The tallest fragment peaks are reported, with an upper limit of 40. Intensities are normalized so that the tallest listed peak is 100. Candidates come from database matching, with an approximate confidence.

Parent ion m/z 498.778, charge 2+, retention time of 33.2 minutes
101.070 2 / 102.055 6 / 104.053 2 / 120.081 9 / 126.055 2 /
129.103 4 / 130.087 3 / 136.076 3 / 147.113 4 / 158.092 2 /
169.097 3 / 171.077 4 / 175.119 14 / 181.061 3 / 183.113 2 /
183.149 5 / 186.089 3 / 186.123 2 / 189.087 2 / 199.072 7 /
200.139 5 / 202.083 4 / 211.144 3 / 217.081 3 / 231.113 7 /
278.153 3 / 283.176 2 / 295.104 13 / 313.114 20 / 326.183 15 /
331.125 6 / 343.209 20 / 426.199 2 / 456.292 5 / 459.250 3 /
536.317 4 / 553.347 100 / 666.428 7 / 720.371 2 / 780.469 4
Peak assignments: 175.119 -> y1, 343.209 -> y3, 456.292 -> y4, 553.347 -> y5, 666.428 -> y6, 780.469 -> y7, 217.081 -> b2, 331.125 -> b3, 158.092 -> y1-NH3, 326.183 -> y3-NH3, 536.317 -> y5-NH3, 199.072 -> b2-H2O, 313.114 -> b3-H2O, 426.199 -> b4-H2O, 102.055 -> a1, 189.087 -> a2, 169.097 -> int. PA, 183.149 -> int. LP-CO, 202.083 -> int. SN, 211.144 -> int. LP
Possible peptides:
#1 ESNLPLPAR (prob. 0.99)
PTMs: none
Formula: C43H73N13O14
Calculated mass: 995.5400 Da
Matched intensity: 74%
Backbone bonds with an ion: 6 of 8
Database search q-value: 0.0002
Protein match: Phosphoribosylaminoimidazole-succinocarboxamide synthase (purC, S6A952)
Observed mass: 995.541 Da
Residues whose order the peaks leave open: E1-S2, P7-A8

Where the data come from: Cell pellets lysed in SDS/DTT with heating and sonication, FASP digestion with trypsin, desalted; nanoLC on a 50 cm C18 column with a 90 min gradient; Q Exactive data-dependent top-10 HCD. For digestion, trypsin was used. MS instrument: Q Exactive.